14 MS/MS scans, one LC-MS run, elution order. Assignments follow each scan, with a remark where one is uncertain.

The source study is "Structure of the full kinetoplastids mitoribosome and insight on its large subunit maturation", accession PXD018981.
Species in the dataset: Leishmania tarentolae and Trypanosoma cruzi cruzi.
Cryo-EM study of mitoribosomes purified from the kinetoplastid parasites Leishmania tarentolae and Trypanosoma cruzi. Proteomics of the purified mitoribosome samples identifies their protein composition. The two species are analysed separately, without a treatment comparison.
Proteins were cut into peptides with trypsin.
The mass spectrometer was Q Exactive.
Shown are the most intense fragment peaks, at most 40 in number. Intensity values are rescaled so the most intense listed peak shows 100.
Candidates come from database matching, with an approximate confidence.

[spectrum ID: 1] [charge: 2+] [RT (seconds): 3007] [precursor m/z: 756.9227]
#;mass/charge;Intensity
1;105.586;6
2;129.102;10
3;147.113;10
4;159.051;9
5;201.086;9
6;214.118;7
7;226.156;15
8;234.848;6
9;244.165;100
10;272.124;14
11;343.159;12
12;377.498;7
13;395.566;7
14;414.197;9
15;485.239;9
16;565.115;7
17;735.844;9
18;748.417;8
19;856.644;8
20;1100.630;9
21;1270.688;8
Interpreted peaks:
147.11: y1+
244.17: y2+
214.12: b3+
343.16: b4+
414.20: b5+
485.24: b6+
129.10: y1-H2O+
226.16: y2-H2O+
201.09: int AE
272.12: int AAE
Possible identities:
1) AAAEAAQTKVQSIPK: 90%
Modified residues: none; Formula: C65H113N19O22; Precursor mass error: +0.1 ppm; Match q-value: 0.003; Cleavage: one end was not made by the enzyme

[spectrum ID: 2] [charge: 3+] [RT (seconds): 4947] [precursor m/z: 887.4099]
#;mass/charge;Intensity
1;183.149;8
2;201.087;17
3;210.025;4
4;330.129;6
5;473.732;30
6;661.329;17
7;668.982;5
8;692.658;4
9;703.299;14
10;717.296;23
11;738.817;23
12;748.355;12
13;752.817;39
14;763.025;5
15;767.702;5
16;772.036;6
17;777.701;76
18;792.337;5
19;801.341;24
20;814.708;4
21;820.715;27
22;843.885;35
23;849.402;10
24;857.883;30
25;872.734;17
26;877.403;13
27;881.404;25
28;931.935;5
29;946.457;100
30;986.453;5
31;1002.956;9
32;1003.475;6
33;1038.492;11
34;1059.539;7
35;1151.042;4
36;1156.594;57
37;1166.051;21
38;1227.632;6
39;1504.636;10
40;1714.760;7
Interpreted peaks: none made
Possible identities: no peptide assigned

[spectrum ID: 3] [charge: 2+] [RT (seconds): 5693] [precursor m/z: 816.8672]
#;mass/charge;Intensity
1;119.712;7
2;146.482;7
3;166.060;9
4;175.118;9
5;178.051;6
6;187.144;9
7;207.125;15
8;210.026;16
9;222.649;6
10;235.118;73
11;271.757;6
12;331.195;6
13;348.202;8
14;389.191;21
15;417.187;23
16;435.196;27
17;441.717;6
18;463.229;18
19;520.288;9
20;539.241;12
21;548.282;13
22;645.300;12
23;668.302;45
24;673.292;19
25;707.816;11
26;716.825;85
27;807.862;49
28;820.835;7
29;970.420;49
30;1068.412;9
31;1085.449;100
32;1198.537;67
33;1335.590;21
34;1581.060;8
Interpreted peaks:
175.12: y1+
539.24: y4+
970.42: y8+
1085.45: y9+
1198.54: y10+
1335.59: y11+
668.30: y11++
716.83: y12++
435.20: b4+
548.28: b5+
1068.41: y9-NH3+
707.82: y12-H2O++
417.19: b4-H2O+
645.30: b6-H2O+
520.29: a5+
807.86: prec-H2O++
207.13: int PH-CO
235.12: int PH
348.20: int PHL
463.23: int PHLN(deam)
Possible identities:
1) EAPHLN(deam)GTC(cam)IC(cam)FGR: 99%
Modified residues: deamidation on N6, carbamidomethylation on C9 and carbamidomethylation on C11; Formula: C68H105N21O22S2; Precursor mass error: +0.9 ppm; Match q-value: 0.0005

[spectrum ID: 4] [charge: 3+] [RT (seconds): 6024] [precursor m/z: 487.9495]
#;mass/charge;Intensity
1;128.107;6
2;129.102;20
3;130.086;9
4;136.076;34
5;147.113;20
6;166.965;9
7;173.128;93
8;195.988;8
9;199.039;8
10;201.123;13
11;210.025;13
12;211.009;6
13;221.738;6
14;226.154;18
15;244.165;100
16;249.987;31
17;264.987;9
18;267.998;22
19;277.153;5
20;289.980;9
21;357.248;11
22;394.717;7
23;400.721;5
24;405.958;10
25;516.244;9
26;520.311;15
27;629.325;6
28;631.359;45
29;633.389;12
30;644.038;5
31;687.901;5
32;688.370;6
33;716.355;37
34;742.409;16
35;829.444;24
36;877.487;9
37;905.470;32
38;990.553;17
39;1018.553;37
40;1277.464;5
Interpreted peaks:
147.11: y1+
244.17: y2+
357.25: y3+
520.31: y4+
633.39: y5+
631.36: y10++
687.90: y11++
201.12: b2+
716.36: b6+
829.44: b7+
129.10: y1-H2O+
130.09: y1-NH3+
226.15: y2-H2O+
173.13: a2+
277.15: int LY
136.08: Y immonium
Possible identities:
1) SLTREELLYLPK: 99%
Modified residues: none; Formula: C67H112N16O20; Precursor mass error: +1.9 ppm; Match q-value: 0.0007; Cleavage: one end was not made by the enzyme

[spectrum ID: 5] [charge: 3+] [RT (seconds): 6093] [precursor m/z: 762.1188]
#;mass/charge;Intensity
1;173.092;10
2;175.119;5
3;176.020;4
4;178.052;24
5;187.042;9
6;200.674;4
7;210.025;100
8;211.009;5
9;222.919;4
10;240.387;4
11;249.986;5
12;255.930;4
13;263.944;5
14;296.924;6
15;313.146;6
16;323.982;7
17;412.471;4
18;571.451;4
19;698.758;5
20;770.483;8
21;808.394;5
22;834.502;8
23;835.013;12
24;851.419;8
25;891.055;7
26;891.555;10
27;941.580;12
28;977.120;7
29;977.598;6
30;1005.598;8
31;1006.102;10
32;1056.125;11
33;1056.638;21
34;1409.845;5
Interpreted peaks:
175.12: y1+
770.48: y13++
834.50: y14++
891.06: y15++
941.58: y16++
1005.60: y18++
1056.13: y19++
173.09: b2+
1409.85: y12-NH3+
313.15: b4-H2O+
891.56: y15++ 13C
1006.10: y18++ 13C
Possible identities:
1) TATGATLQLVETKRTPLIITR picked at isotope +1: 90%
Modified residues: none; Formula: C100H179N29O31; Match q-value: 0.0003

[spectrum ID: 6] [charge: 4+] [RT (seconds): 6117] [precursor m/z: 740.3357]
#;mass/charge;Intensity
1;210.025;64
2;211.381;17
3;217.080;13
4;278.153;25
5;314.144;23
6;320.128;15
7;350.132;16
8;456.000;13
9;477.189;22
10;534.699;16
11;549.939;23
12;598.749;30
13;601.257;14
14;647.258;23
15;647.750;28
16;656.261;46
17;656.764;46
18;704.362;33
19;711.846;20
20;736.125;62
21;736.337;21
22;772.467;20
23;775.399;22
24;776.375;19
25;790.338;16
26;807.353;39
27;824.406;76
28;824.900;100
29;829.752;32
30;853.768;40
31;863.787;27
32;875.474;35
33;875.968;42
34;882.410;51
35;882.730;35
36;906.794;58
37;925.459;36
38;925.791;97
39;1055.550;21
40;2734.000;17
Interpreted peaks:
278.15: y2+
711.85: y12++
824.41: y14++
549.94: y14+++
882.41: y22+++
314.14: b3+
598.75: b10++
656.26: b11++
647.26: b11-H2O++
647.75: b11-NH3++
656.76: b11++ 13C
Possible identities:
1) NAQPFDIEDKDPQGMQRPSPEVYMK + a potassium ion in place of a proton (+37.956 Da) (site open): 40%

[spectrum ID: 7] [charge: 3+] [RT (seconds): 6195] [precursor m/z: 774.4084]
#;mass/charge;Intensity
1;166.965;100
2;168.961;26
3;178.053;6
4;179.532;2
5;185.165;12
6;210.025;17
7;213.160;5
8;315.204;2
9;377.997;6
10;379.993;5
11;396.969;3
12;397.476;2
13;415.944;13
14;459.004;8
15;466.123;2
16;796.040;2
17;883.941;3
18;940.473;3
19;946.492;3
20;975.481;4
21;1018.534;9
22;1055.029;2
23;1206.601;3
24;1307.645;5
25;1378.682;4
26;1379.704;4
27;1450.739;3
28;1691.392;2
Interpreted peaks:
1206.60: y11+
1307.65: y12+
1378.68: y13+
975.48: y19++
213.16: b2+
185.17: a2+
Possible identities:
1) IVGTAIMNAAATSTPTEGVMTRK picked at isotope +1: 90%
Modified residues: none; Formula: C97H170N28O33S2; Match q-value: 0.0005

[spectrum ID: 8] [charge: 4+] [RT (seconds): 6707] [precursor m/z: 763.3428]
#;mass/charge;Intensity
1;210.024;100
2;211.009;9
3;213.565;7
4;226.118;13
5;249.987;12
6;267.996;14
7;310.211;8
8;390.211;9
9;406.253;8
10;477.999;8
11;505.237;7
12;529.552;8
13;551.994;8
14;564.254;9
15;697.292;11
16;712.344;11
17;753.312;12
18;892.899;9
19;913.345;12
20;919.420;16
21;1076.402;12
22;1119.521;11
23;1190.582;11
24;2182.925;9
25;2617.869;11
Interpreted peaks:
390.21: y3+
505.24: y4+
919.42: y8+
1119.52: y10+
1190.58: y11+
753.31: b7+
913.35: b8+
1076.40: b9+
Possible identities:
1) HNSDALDC(cam)YVWSNAPQATVSNNVDNTR picked at isotope +2: 65%
2) HNSDALDC(cam)YVWSN(deam)APQATVSNNVDNTR picked at isotope +1: 20%
Either deamidation, or the instrument picked a heavier isotope.

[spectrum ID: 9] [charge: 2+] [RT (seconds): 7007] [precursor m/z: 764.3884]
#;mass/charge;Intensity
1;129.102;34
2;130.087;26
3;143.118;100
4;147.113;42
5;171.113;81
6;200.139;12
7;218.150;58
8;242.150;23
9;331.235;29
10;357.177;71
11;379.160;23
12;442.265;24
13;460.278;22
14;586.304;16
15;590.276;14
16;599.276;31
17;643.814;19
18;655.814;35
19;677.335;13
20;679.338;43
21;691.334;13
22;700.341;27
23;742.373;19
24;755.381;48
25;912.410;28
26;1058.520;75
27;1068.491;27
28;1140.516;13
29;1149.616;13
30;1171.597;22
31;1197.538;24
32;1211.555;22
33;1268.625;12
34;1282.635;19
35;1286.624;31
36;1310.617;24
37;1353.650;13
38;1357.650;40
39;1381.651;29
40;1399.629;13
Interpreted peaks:
147.11: y1+
218.15: y2+
331.24: y3+
460.28: y4+
1058.52: y9+
1171.60: y10+
586.30: y10++
1286.62: y11+
643.81: y11++
1357.65: y12+
679.34: y12++
171.11: b2+
242.15: b3+
357.18: b4+
1068.49: b10+
1197.54: b11+
599.28: b11++
1310.62: b12+
655.81: b12++
1381.65: b13+
691.33: b13++
129.10: y1-H2O+
130.09: y1-NH3+
200.14: y2-H2O+
442.27: y4-H2O+
1268.63: y11-H2O+
590.28: b11-H2O++
143.12: a2+
1282.64: a12+
755.38: prec-H2O++
Possible identities:
1) GLADISTEMKELAK and a sodium ion in place of a proton (+21.982 Da), position not fixed by the fragments: 90%

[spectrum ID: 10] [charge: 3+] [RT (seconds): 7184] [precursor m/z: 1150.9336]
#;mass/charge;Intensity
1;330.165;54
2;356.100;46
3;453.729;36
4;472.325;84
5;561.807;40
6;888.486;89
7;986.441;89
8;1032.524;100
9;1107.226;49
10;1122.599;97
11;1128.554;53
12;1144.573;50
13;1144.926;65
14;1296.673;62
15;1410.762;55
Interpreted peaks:
472.33: y4+
888.49: y8+
1122.60: y10+
561.81: y10++
1296.67: y12+
1144.93: prec-NH3+++
Possible identities:
1) LLEGDTQEQQQAKTQTIQLSSPHGPFDLAIR picked at isotope +1: 55%

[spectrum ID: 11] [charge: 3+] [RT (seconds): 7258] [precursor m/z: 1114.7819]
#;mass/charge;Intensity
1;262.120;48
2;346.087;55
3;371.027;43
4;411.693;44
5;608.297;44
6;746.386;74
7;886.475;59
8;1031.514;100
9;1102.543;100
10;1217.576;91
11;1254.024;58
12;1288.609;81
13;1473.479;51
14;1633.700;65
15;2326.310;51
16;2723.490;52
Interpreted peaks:
746.39: y6+
1031.51: y9+
1102.54: y10+
1217.58: y11+
1288.61: y12+
1633.70: y15+
1254.02: y23++
262.12: b3+
346.09: int DDD
Possible identities:
1) GFGEDDDVTNDVDDDVDDDADAGEVYAHEVK picked at isotope +1: 90%
Modified residues: none; Formula: C137H197N35O63; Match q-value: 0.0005

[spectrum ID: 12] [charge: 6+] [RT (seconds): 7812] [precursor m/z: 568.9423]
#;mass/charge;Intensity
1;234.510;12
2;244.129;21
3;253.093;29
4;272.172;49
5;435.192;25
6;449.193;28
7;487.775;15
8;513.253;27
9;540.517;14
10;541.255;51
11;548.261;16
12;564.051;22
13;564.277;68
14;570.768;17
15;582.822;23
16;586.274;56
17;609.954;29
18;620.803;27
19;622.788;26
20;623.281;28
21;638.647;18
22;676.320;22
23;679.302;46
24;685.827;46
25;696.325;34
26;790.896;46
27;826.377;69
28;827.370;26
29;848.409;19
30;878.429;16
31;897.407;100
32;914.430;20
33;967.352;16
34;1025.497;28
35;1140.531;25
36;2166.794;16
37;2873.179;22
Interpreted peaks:
272.17: y2+
564.28: y4+
679.30: y5+
826.38: y6+
897.41: y7+
1025.50: y8+
513.25: y8++
1140.53: y9+
570.77: y9++
685.83: y11++
790.90: y13++
848.41: y14++
541.26: b10++
914.43: b16++
609.95: b16+++
244.13: int DK
253.09: int HD
Possible identities:
1) AGDTDSRQHLAYFLHDPLMVDKAFDEYPR picked at isotope +1: 90%
Modified residues: none; Formula: C152H223N41O47S; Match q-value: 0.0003

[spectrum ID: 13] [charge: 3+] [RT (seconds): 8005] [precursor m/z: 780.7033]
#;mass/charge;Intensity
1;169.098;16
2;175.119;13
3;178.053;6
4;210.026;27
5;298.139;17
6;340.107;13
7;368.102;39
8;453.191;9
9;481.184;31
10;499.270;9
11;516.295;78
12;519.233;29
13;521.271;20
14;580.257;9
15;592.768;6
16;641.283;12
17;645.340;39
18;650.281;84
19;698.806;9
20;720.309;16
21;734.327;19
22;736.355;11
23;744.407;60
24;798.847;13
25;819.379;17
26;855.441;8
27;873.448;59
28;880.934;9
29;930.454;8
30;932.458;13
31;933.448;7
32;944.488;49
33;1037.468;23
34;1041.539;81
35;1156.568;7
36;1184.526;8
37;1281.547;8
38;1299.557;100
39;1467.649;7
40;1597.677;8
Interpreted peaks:
175.12: y1+
516.30: y4+
645.34: y5+
744.41: y6+
873.45: y7+
944.49: y8+
1041.54: y9+
521.27: y9++
1156.57: y10+
880.93: y14++
930.45: y15++
368.10: b3+
481.18: b4+
580.26: b5+
736.36: b6+
1037.47: b8+
519.23: b8++
1184.53: b9+
592.77: b9++
1299.56: b10+
650.28: b10++
698.81: b11++
1467.65: b12+
734.33: b12++
798.85: b13++
499.27: y4-NH3+
855.44: y7-H2O+
1281.55: b10-H2O+
641.28: b10-H2O++
340.11: a3+
453.19: a4+
169.10: int PA
298.14: int PAE
Possible identities:
1) C(pyrocam)SHLVRWDFDPAEVEPIMR: 70%

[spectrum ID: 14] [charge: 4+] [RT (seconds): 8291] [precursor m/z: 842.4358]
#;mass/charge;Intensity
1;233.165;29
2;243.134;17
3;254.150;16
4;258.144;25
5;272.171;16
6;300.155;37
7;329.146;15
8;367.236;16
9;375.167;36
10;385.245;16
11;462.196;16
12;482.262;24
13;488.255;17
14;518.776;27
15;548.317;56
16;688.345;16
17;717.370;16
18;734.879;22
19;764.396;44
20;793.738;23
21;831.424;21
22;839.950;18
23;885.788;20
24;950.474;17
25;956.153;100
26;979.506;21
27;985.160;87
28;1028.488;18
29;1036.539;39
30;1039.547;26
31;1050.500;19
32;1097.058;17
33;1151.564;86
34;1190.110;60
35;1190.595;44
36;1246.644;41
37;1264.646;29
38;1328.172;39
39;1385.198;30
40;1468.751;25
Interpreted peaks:
272.17: y2+
548.32: y4+
764.40: y6+
979.51: y8+
1036.54: y9+
518.78: y9++
1151.56: y10+
1264.65: y11+
1468.75: y13+
734.88: y13++
839.95: y15++
1039.55: y18++
1097.06: y19++
1190.11: y20++
793.74: y20+++
1246.64: y21++
831.42: y21+++
1328.17: y22++
885.79: y22+++
1385.20: y23++
956.15: y24+++
985.16: y25+++
243.13: b2+
300.16: b3+
482.26: b5-H2O+
258.14: int GLS
375.17: int PNY
462.20: int SPNY
Possible identities:
1) ELGLSPNYIWDRWGPIGFIDGSKTDYLPR picked at isotope +1: 90%
Modified residues: none; Formula: C157H229N39O44; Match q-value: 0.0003